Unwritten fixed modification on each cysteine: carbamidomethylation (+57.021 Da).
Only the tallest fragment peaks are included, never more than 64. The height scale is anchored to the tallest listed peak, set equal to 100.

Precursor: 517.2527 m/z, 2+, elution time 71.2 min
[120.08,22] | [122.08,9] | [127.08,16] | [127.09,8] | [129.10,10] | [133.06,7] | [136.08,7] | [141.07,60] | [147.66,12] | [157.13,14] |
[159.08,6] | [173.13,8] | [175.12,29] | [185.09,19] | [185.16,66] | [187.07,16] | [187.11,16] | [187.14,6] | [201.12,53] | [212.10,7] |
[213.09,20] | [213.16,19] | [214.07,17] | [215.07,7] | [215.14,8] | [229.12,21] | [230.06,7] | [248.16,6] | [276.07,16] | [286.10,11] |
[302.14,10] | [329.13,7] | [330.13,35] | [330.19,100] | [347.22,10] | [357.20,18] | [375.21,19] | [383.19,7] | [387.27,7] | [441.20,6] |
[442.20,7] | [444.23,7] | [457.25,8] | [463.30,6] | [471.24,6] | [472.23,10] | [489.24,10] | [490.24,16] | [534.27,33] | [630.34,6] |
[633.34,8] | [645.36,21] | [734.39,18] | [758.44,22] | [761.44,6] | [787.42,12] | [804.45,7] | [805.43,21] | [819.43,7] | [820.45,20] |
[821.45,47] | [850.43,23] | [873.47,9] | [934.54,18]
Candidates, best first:
1) CDLEELVR 90%
Modifications: only the fixed ones | Formula: C42H72N12O16S | Precursor mass error: -0.1 ppm | Explained intensity: 10% | Bonds covered: 5 of 7 | Protein: Peptidase M20 dimerisation domain-containing protein (Rv2522c, I6X4J0) | Taxon: Mycobacterium tuberculosis | Observed mass: 1032.491 Da
Peak assignments:
[120.08,22] = none | [122.08,9] = none | [127.08,16] = none | [127.09,8] = none | [129.10,10] = none | [133.06,7] = none | [136.08,7] = none | [141.07,60] = none | [147.66,12] = none | [157.13,14] = none |
[159.08,6] = none | [173.13,8] = none | [175.12,29] = y1 | [185.09,19] = none | [185.16,66] = none | [187.07,16] = none | [187.11,16] = none | [187.14,6] = none | [201.12,53] = none | [212.10,7] = none |
[213.09,20] = none | [213.16,19] = none | [214.07,17] = none | [215.07,7] = none | [215.14,8] = none | [229.12,21] = none | [230.06,7] = none | [248.16,6] = none | [276.07,16] = b2 | [286.10,11] = none |
[302.14,10] = none | [329.13,7] = none | [330.13,35] = none | [330.19,100] = none | [347.22,10] = none | [357.20,18] = none | [375.21,19] = none | [383.19,7] = none | [387.27,7] = y3 | [441.20,6] = none |
[442.20,7] = none | [444.23,7] = none | [457.25,8] = none | [463.30,6] = none | [471.24,6] = none | [472.23,10] = none | [489.24,10] = none | [490.24,16] = none | [534.27,33] = none | [630.34,6] = none |
[633.34,8] = none | [645.36,21] = y5 | [734.39,18] = none | [758.44,22] = y6 | [761.44,6] = none | [787.42,12] = none | [804.45,7] = none | [805.43,21] = none | [819.43,7] = none | [820.45,20] = none |
[821.45,47] = none | [850.43,23] = none | [873.47,9] = y7 | [934.54,18] = none

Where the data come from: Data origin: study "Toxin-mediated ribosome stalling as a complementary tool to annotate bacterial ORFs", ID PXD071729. The sample was obtained from Mycobacterium tuberculosis H37Rv. The protease here was trypsin. The instrument in this experiment was Orbitrap Eclipse.